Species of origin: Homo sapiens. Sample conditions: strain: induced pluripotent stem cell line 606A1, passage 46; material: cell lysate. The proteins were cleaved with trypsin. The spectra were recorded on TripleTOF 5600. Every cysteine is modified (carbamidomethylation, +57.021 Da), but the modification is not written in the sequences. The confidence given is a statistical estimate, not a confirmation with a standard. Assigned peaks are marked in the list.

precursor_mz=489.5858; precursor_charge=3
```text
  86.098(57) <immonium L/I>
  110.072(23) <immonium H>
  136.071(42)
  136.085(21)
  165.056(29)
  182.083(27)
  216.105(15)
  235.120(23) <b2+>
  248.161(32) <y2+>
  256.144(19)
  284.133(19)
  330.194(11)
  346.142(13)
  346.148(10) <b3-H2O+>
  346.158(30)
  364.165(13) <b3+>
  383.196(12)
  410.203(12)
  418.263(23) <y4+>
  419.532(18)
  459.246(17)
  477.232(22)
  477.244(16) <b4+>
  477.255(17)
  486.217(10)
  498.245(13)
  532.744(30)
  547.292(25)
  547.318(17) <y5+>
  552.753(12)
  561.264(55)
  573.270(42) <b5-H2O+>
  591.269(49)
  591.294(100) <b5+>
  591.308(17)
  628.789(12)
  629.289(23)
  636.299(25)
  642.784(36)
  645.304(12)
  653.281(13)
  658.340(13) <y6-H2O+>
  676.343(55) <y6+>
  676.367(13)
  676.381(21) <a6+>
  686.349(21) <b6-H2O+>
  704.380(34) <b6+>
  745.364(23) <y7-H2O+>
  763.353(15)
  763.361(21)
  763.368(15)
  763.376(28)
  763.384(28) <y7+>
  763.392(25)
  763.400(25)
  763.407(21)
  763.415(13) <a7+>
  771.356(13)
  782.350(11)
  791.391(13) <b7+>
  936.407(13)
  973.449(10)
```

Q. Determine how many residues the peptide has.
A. It has 13 residues.

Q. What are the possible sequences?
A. HPELNISEEGITK (0.99)

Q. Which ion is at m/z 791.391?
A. The peak at m/z 791.391 is the ion b7+, which here means the first 7 residues (HPELNIS), charge 1+.

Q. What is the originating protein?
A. Nucleolar transcription factor 1 (UBTF, P17480), residues 267 to 279.

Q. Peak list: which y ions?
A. y2, y4, y5, y6 and y7.